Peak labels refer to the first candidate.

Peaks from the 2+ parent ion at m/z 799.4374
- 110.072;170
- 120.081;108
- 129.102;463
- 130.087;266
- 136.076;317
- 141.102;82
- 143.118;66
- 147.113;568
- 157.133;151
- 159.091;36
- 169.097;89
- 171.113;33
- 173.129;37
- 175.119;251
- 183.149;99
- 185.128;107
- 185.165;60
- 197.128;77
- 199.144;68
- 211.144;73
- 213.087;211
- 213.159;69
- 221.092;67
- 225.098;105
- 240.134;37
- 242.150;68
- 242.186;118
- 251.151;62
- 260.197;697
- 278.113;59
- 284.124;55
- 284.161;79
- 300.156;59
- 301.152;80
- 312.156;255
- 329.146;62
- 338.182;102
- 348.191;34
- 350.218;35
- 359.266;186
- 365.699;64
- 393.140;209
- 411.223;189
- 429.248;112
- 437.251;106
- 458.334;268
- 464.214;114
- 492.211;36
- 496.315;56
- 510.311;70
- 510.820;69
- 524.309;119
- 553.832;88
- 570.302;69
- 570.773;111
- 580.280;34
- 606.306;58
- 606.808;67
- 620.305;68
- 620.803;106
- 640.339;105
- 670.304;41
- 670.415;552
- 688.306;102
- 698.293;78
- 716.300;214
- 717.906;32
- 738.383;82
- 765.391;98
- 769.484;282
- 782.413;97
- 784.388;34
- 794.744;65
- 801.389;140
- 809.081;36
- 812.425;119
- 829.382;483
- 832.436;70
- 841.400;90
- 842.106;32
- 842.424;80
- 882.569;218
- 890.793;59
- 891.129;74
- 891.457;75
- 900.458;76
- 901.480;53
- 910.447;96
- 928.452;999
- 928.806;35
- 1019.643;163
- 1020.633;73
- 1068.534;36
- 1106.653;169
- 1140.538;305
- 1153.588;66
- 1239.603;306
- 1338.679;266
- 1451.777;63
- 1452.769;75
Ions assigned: 110.072 (immonium H); 129.102 (y_1-H2O); 130.087 (y_1-NH3); 136.076 (immonium Y); 147.113 (y_1); 185.165 (internal LV-CO); 197.128 (internal VP); 199.144 (internal VV); 213.087 (internal PD); 213.159 (internal LV); 221.092 (b_2); 225.098 (internal SH); 242.186 (y_2-H2O); 251.151 (internal HL); 260.197 (y_2); 278.113 (b_3); 312.156 (internal VPD); 329.146 (internal GGDV); 338.182 (internal SHL); 350.218 (internal HLV); 359.266 (y_3); 393.140 (b_4); 411.223 (internal VPDV); 437.251 (internal VSHL); 458.334 (y_4); 464.214 (a_5); 492.211 (b_5); 510.311 (y_9^2+); 524.309 (internal PDVVL); 553.832 (y_10^2+); 570.773 (b_11^2+); 620.305 (b_12^2+); 670.415 (y_6); 688.306 (a_7); 698.293 (b_7-H2O); 716.300 (b_7); 717.906 (y_14^2+); 769.484 (y_7); 801.389 (a_8); 829.382 (b_8); 882.569 (y_8); 900.458 (a_9); 910.447 (b_9-H2O); 928.452 (b_9); 1106.653 (y_10); 1140.538 (b_11); 1239.603 (b_12); 1338.679 (b_13)
First choice: YGGDVSHLVPDVVLK, probability 0.90
PTMs: none
Calculated mass: 1596.8512 Da
Precursor error: +5.7 ppm
Share of listed intensity explained: 71%
Bonds covered: 13 of 14
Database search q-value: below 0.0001
Protein match: Phosphopantetheine adenylyltransferase (coaD, Q0RDM7)
Location: 140-154
Protein's organism: Frankia alni
Measured neutral mass: 1596.860 Da

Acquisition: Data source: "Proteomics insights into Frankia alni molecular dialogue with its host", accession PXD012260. Organism: Frankia alni ACN14a. Sample details: strain: ACN14a. Digest: trypsin. MS/MS acquired on Q Exactive.